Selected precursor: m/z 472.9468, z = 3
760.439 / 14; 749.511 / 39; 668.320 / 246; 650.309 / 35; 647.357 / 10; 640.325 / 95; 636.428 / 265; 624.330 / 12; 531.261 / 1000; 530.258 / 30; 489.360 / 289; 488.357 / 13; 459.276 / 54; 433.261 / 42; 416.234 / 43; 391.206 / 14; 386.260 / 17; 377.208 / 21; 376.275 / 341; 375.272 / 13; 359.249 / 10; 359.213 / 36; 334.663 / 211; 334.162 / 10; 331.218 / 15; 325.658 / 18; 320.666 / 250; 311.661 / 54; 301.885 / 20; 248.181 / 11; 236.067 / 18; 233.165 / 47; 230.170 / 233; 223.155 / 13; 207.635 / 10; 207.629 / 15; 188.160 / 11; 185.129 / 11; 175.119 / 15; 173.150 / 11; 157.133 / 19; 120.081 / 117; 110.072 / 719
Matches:
1. (+229.16)-EGN(+0.98)HLFLK(+229.16)	0.99
Molecular formula: C60[13C]8H107N13[15N]2O17 | Explained intensity: 83% | Protein's organism: Mus musculus | Neutral mass: 1415.819 Da | Order not fixed by the main ion series: none
Fragment ions: 376.275 [y1]; 489.360 [y2]; 636.428 [y3]; 749.511 [y4]; 359.213 [b1]; 416.234 [b2]; 531.261 [b3]; 668.320 [b4]; 334.663 [b4++]; 391.206 [b5++]; 359.249 [y1-NH3]; 650.309 [b4-H2O]; 325.658 [b4-H2O++]; 331.218 [a1]; 640.325 [a4]; 110.072 [immonium H]; 120.081 [immonium F]; 230.170 [tag ion]

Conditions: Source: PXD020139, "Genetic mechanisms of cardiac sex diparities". This one is from Mus musculus. Experimental condition: material: heart; mixed conditions: sexes and strains or genotypes in one TMT set; fraction: 3. Proteins were digested with trypsin. Instrument: Q Exactive HF, HCD.